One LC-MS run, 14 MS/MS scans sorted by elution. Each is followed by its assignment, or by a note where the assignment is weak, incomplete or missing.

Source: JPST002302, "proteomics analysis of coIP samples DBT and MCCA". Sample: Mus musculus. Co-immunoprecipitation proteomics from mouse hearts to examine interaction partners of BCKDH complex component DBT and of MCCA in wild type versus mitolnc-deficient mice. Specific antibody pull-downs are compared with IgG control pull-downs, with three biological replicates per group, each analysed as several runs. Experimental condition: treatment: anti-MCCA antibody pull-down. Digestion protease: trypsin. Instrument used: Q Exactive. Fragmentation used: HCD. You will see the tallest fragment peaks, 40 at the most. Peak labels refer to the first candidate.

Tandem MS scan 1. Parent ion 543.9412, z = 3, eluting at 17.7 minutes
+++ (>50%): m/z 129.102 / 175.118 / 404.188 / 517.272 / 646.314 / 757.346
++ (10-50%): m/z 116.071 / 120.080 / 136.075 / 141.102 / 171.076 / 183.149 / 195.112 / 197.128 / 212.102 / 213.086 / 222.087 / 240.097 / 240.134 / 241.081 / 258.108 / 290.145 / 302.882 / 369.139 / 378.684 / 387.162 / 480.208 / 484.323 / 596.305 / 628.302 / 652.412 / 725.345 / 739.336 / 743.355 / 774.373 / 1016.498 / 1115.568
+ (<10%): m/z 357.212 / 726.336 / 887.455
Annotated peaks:
175.118,y1
290.145,y2
404.188,y3
517.272,y4
646.314,y5
774.373,y6
887.455,y7
1016.498,y8
1115.568,y9
258.108,b2
743.355,b6
387.162,y3-NH3
628.302,y5-H2O
757.346,y6-NH3
378.684,y6-H2O++
240.097,b2-H2O
241.081,b2-NH3
369.139,b3-H2O
596.305,b5-H2O
725.345,b6-H2O
726.336,b6-NH3
116.071,a1
357.212,int(EKV)
Assignment: [Acetyl]-TNEKVELQELNDR
Conf.: 90%
Mass error: +0.7 ppm
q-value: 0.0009
Neutral mass: 1628.802 Da

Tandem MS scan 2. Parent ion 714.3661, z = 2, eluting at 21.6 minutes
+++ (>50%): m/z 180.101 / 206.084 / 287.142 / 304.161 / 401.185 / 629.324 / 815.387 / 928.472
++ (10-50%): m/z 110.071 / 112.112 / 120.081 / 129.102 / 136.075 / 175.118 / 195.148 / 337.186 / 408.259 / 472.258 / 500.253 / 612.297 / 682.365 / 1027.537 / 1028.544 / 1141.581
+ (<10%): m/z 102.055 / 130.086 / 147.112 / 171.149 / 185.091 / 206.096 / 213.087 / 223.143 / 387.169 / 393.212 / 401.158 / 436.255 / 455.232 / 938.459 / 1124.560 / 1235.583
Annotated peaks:
175.118,y1
304.161,y2
629.324,y5
815.387,y7
928.472,y8
1027.537,y9
1141.581,y10
287.142,b2
401.185,b3
500.253,b4
1124.560,b10
612.297,y5-NH3
1235.583,b11-H2O
472.258,a4
102.055,imm(E)
1028.544,y9 M+1
Assignment: [Acetyl]-IMNVIGEPIDER
Conf.: 85%
Mass error: +3.5 ppm
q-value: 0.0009
Neutral mass: 1426.718 Da

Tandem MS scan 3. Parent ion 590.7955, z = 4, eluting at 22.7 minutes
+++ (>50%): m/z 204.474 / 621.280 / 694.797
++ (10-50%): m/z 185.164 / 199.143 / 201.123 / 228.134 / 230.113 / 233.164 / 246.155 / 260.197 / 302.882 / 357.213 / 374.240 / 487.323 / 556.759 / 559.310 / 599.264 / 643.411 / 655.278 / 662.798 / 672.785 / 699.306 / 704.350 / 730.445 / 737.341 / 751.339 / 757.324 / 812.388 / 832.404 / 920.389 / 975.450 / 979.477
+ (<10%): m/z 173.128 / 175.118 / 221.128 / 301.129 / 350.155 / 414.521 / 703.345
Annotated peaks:
260.197,y2
374.240,y3
487.323,y4
643.411,y6
730.445,y7
699.306,b6
350.155,b6++
812.388,b7
975.450,b8
556.759,b9++
621.280,b10++
414.521,b10+++
694.797,b11++
751.339,b12++
357.213,y3-NH3
228.134,int(IN)
301.129,int(YH)
Assignment: [Delta:H(2)C(2)]-TREGNDLYHEM[Oxidation]IESGVINLK
Conf.: 70%
Neutral mass: 2359.153 Da

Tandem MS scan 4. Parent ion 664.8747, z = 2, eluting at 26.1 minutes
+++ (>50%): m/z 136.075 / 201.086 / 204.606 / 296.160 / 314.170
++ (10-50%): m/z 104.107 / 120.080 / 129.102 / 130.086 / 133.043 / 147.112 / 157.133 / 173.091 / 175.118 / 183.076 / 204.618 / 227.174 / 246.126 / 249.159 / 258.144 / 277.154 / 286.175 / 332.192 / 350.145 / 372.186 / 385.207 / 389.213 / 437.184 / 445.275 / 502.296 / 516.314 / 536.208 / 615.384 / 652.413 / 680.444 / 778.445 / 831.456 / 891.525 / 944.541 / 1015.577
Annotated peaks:
147.112,y1
389.213,y3
502.296,y4
615.384,y5
831.456,y7
944.541,y8
1015.577,y9
201.086,b2
314.170,b3
385.207,b4
129.102,y1-H2O
130.086,y1-NH3
258.144,y2-NH3
372.186,y3-NH3
183.076,b2-H2O
296.160,b3-H2O
173.091,a2
286.175,a3
227.174,int(IL)
Assignment: [Formyl]-TAIAIDTILNQK
Conf.: 85%
Mass error: +0.1 ppm
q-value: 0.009
Neutral mass: 1327.735 Da

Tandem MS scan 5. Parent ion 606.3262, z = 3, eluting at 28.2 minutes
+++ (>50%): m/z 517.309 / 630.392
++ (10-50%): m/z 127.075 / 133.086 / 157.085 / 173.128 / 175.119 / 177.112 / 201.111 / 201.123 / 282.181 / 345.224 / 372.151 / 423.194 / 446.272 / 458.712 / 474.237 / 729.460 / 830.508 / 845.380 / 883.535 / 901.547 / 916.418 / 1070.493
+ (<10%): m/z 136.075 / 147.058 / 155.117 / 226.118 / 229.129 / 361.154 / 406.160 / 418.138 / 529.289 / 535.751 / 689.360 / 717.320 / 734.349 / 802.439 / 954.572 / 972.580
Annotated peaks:
175.119,y1
345.224,y3
446.272,y4
517.309,y5
630.392,y6
729.460,y7
830.508,y8
901.547,y9
972.580,y10
474.237,b4
717.320,b7
845.380,b8
916.418,b9
229.129,y2-NH3
883.535,y9-H2O
954.572,y10-H2O
226.118,b2-H2O
1070.493,b11-H2O
173.128,int(TV-CO)
201.123,int(TV)
372.151,int(GGEQ)
Assignment: [Carbamyl]-ISVMGGEQAATVLATVAR
Conf.: 30%
Neutral mass: 1815.957 Da

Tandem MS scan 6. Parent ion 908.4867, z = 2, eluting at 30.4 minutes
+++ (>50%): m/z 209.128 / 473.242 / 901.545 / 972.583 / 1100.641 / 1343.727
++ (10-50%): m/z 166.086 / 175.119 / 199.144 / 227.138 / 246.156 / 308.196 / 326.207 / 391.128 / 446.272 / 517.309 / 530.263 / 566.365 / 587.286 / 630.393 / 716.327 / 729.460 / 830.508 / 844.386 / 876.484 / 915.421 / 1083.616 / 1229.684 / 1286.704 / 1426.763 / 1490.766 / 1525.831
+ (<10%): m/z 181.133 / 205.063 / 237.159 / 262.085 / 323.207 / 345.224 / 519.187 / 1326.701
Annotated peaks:
175.119,y1
246.156,y2
345.224,y3
446.272,y4
517.309,y5
630.393,y6
729.460,y7
830.508,y8
901.545,y9
972.583,y10
1100.641,y11
1229.684,y12
1286.704,y13
1343.727,y14
1490.766,y15
227.138,b2
326.207,b3
473.242,b4
530.263,b5
587.286,b6
716.327,b7
844.386,b8
915.421,b9
1083.616,y11-NH3
1326.701,y14-NH3
1426.763,y15-CH4SO
1525.831,y16-CH4SO
209.128,b2-H2O
308.196,b3-H2O
199.144,a2
876.484,precursor-CH4SO++
205.063,int(M[Oxidation]G)
262.085,int(M[Oxidation]GG)
391.128,int(M[Oxidation]GGE)
Assignment: [Delta:H(2)C(2)]-ISVM[Oxidation]GGEQAATVLATVAR
Conf.: 90%
Mass error: +1.5 ppm
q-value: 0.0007
Neutral mass: 1814.959 Da

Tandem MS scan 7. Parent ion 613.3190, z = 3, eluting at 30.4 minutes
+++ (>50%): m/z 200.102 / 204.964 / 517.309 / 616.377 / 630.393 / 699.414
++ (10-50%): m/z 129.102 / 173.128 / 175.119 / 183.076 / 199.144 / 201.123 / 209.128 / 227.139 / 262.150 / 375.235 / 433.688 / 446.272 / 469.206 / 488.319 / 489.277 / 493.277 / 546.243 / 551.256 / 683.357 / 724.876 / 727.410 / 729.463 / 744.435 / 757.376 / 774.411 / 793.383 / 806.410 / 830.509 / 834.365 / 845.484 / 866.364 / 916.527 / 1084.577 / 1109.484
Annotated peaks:
175.119,y1
630.393,y5
729.463,y6
830.509,y7
1109.484,b10
Assignment: YSPEEIAM[Oxidation]ATVTALR[Methyl]R
Conf.: 20%
Other possibilities: KDGSSGSFGIKASPGSLSR, 20%
Neutral mass: 1836.935 Da

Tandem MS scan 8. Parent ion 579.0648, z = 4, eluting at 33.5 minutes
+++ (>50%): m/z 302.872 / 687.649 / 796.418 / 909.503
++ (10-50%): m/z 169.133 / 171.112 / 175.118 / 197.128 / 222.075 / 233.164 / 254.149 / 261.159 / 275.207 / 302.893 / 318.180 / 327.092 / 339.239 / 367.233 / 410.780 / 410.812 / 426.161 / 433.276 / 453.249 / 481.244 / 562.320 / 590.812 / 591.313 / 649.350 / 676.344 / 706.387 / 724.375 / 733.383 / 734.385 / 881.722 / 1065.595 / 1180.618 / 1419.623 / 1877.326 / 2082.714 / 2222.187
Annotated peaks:
275.207,y2
433.276,y4
562.320,y5
649.350,y6
796.418,y7
909.503,y8
1065.595,y10
1180.618,y11
590.812,y11++
676.344,y13++
733.383,y21+++
261.159,b2
318.180,b3
481.244,b4
734.385,b7
724.375,y14-NH3++
233.164,a2
453.249,a4
706.387,a7
169.133,int(PV-CO)
171.112,int(GI)
197.128,int(PV)
254.149,int(PVG)
367.233,int(PVGI)
591.313,y11++ M+1
Assignment: IFGYPVGIIGNN[Deamidated]GVLFSESAKK with an M+2 precursor
Conf.: 90%
Neutral mass: 2312.230 Da (M+2 peak)

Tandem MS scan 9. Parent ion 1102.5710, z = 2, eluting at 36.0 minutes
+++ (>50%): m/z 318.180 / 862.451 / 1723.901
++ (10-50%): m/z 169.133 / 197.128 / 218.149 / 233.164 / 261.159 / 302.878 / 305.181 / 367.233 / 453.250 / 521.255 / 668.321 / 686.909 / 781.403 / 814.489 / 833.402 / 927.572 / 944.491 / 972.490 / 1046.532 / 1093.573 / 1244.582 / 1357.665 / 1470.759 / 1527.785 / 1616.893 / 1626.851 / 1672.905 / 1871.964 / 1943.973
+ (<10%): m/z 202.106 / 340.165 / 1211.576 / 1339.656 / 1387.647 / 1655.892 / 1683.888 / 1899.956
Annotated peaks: -
Assignment: no reliable match
Neutral mass: 2203.127 Da

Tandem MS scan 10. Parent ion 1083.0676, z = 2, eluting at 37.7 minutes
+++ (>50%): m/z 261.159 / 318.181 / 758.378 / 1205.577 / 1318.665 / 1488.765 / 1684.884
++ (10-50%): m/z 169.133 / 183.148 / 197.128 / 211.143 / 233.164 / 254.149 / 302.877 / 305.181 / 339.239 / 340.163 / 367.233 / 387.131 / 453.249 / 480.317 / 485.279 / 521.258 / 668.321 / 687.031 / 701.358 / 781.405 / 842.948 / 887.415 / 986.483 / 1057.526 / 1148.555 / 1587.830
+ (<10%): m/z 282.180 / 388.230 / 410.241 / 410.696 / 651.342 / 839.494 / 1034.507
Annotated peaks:
305.181,y3
521.258,y5
668.321,y6
781.405,y7
1034.507,y10
1148.555,y11
1205.577,y12
1318.665,y13
1488.765,y15
1587.830,y16
1684.884,y17
842.948,y17++
261.159,b2
318.181,b3
233.164,a2
169.133,int(PV-CO)
197.128,int(PV)
254.149,int(PVG)
367.233,int(PVGI)
480.317,int(PVGII)
Assignment: IFGYPVGIIGNN[Ammonia-loss]GVLFSESAK
Conf.: 50%
Other possibilities: IFGYPVGIIGN[Ammonia-loss]NGVLFSESAK, 25%
Neutral mass: 2164.121 Da

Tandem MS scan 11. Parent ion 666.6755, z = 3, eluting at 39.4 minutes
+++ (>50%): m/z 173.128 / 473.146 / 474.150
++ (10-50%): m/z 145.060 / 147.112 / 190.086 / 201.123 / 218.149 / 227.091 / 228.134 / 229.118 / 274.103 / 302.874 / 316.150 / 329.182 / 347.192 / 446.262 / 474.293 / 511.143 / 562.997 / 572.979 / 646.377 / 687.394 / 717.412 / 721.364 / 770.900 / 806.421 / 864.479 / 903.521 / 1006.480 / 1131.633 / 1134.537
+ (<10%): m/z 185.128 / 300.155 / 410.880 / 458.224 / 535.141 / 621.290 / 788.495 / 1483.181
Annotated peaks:
147.112,y1
218.149,y2
347.192,y3
446.262,y4
646.377,y6
717.412,y7
864.479,y8
721.364,y13++
770.900,y14++
806.421,y15++
145.060,b2
274.103,b3
458.224,b5
1006.480,b10
1134.537,b11
201.123,y2-NH3
329.182,y3-H2O
300.155,int(GEL)
Assignment: SGELAVQALDQFATVVEAK with a sodium ion in place of a proton (+21.982 Da) (unlocalised)
Conf.: 90%
Neutral mass: 1997.005 Da

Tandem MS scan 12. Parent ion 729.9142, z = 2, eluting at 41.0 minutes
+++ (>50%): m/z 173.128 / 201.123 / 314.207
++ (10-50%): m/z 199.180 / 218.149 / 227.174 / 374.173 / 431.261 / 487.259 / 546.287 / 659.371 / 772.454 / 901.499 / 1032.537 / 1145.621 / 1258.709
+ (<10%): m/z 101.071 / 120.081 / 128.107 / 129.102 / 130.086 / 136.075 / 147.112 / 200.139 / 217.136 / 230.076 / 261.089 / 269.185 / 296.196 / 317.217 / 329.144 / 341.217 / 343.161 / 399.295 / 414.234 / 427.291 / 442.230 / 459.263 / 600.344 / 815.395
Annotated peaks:
147.112,y1
218.149,y2
317.217,y3
431.261,y4
546.287,y5
659.371,y6
772.454,y7
901.499,y8
1032.537,y9
1145.621,y10
1258.709,y11
201.123,b2
314.207,b3
427.291,b4
129.102,y1-H2O
130.086,y1-NH3
200.139,y2-H2O
414.234,y4-NH3
296.196,b3-H2O
173.128,a2
399.295,a4
199.180,int(LI-CO)
227.174,int(LI)
230.076,int(N[Deamidated]N)
261.089,int(ME)
329.144,int(N[Deamidated]NV)
343.161,int(IN[Deamidated]N)
374.173,int(IME)
442.230,int(IN[Deamidated]NV)
487.259,int(LIME)
Assignment: TVLIMELIN[Deamidated]NVAK
Conf.: 98%
Mass error: -1.7 ppm
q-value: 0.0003
Neutral mass: 1457.814 Da

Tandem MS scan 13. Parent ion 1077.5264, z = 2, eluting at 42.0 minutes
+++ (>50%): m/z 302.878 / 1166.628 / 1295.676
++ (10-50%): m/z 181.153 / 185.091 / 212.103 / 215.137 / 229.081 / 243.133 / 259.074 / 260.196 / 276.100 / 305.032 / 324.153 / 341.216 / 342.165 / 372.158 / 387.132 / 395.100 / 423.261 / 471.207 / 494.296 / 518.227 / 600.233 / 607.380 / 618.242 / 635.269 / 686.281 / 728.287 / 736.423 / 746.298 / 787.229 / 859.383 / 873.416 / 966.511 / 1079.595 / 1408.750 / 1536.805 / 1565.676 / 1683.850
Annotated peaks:
260.196,y2
423.261,y3
494.296,y4
607.380,y5
736.423,y6
966.511,y8
1079.595,y9
1166.628,y10
1295.676,y11
1408.750,y12
1536.805,y13
1683.850,y14
229.081,b2
342.165,b3
471.207,b4
618.242,b5
746.298,b6
859.383,b7
324.153,b3-H2O
600.233,b5-H2O
728.287,b6-H2O
215.137,int(LT)
243.133,int(LE)
276.100,int(M[Oxidation]Q)
518.227,int(LEM[Oxidation]Q)
Assignment: [Acetyl]-ADLEM[Oxidation]QIESLTEELAYLK
Conf.: 85%
Mass error: -3.1 ppm
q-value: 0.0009
Neutral mass: 2153.038 Da

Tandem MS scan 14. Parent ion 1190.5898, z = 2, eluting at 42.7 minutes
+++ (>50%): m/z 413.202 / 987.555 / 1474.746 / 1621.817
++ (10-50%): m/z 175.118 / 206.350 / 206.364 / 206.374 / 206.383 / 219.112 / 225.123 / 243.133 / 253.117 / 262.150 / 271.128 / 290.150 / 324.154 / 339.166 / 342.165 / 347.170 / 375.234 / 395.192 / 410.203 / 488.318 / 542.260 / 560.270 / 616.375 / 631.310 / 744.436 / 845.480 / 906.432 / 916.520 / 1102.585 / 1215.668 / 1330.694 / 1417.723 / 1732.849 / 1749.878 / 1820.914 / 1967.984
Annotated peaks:
175.118,y1
262.150,y2
375.234,y3
488.318,y4
616.375,y5
744.436,y6
845.480,y7
916.520,y8
987.555,y9
1102.585,y10
1215.668,y11
1330.694,y12
1417.723,y13
1474.746,y14
1621.817,y15
1749.878,y16
1820.914,y17
1967.984,y18
271.128,b2
342.165,b3
413.202,b4
560.270,b5
631.310,b6
906.432,b8
1732.849,y16-NH3
253.117,b2-H2O
324.154,b3-H2O
395.192,b4-H2O
542.260,b5-H2O
243.133,a2
219.112,int(AF)
290.150,int(AAF)
347.170,int(FAQ)
Assignment: [Acetyl]-EVAAFAQFGSDLDAATQQLLSR
Conf.: 50%
Neutral mass: 2379.165 Da